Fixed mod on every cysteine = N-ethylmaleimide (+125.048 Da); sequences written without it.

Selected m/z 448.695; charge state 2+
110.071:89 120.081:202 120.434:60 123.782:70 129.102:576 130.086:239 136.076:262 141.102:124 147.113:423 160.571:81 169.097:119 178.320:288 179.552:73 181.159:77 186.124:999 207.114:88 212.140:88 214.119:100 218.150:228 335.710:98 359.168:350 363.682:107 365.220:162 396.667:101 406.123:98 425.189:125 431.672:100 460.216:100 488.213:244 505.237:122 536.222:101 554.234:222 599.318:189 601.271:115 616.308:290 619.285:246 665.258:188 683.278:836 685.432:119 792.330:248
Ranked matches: {"NVEEMM(ox)K": "60%", "NVEEM(ox)MK": "35%"}
The peaks do not settle the modification site.
Precursor neutral mass: 895.375 Da
Annotated peaks (top candidate):
y1-H2O	129.102
y1-NH3	130.086
y1	147.113
a2	186.124
b2	214.119
y3	425.189
y4-H2O	536.222
y4	554.234
y5-H2O	665.258
y5	683.278

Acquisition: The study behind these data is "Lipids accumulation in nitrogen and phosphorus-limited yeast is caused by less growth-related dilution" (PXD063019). Organisms in this study: Yarrowia lipolytica and Rhodotorula toruloides. Sample conditions: strain: IFO0880; material: cells; method: label-free data-dependent acquisition, Orbitrap Fusion Lumos. Proteolysis was carried out with trypsin. Spectra were acquired by HCD fragmentation.